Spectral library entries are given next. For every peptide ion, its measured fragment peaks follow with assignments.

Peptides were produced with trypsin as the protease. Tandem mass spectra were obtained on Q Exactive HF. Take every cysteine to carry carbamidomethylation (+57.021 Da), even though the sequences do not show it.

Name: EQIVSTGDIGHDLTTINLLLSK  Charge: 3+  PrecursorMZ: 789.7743
169.0976 12
175.1193 12
183.1503 7
185.1655 17 IV-28 internal
197.1293 10
199.1804 7
200.1400 10 IN-28 internal
212.1039 16
213.0868 7
213.1604 8 IV internal
216.1352 9 y2-18
223.0714 9
228.1346 11 IN internal
234.1455 50 y2
240.0985 100 b2-18
241.0811 16 b2-17
258.1088 98 b2
274.1031 8 TGD internal
310.1136 9 GHD internal
325.1880 44
341.2191 9 QIV internal
347.2297 36 y3
353.1826 75 b3-18
353.2237 7
361.1369 13 STGD internal
371.1945 25 b3
424.2559 7
460.3129 19 y4
556.3531 16
663.3226 9
684.4039 7 y12^2
684.8980 9
687.4414 13 y6
712.8895 7
719.8666 7
720.3631 7
724.4372 13
767.3737 9
769.4310 12
781.4683 18
783.3297 9
855.4733 12 y16^2
901.5709 10 y8
905.9995 12 y17^2
906.5045 20 y17^2 isotope
940.5118 10 y18-18^2
949.5178 42 y18^2
950.0188 58 y18^2 isotope
999.0563 20 y19^2
999.5560 34 y19^2 isotope
1000.0424 24
1002.6094 11 y9
1055.5857 12 y20^2
1056.0885 20 y20^2 isotope
1056.6134 15
1115.7031 11 y10
1191.6721 7
1230.7383 14 y11
1368.7974 7
1424.7944 13 y13
1425.8058 17 y13 isotope
1438.7227 7
1439.7228 8
1537.7949 8
Posterior probability: 0.99

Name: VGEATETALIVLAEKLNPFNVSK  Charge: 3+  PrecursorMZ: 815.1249
173.0921 36
175.1195 19
187.0719 80
187.1083 30
201.0879 61
213.0871 21
231.0984 26
234.1454 60 y2
243.1340 22
258.1090 90 GEA internal
258.1454 25 a3
263.1397 30
284.1253 28 EAT-18 internal
286.1401 95 b3
286.1744 25 TAL internal
302.1350 20 EAT internal
312.1904 29
329.1826 24 a4
333.2145 31 y3
341.1469 30
357.1768 39 b4
369.2135 48
385.1732 23
403.1839 21 ATET internal
440.2534 33
497.2734 90
498.2645 38
516.2658 28
596.3429 43
680.8876 22
691.3799 100 y6
730.4205 38
780.4753 78
781.4691 32
786.9625 23
805.4230 42 y7
843.5049 34
851.5082 49
879.5279 30
918.5173 30 y8
919.5096 38
920.4960 21
922.5537 61
929.5490 38
994.0712 32
1035.6259 59
1044.5952 52
1046.5940 35 y9
1047.6057 40 y9 isotope
1066.5305 27
1080.1118 26
1080.6040 43
1173.1460 30
1175.6456 39 y10
1176.6437 40 y10 isotope
1246.6821 53 y11
1247.6915 81 y11 isotope
1359.7850 34 y12
1360.7742 78
1458.8394 50 y13
1459.8367 95
1571.9347 23 y14
1572.9202 43
1686.0065 23
Posterior probability: 0.99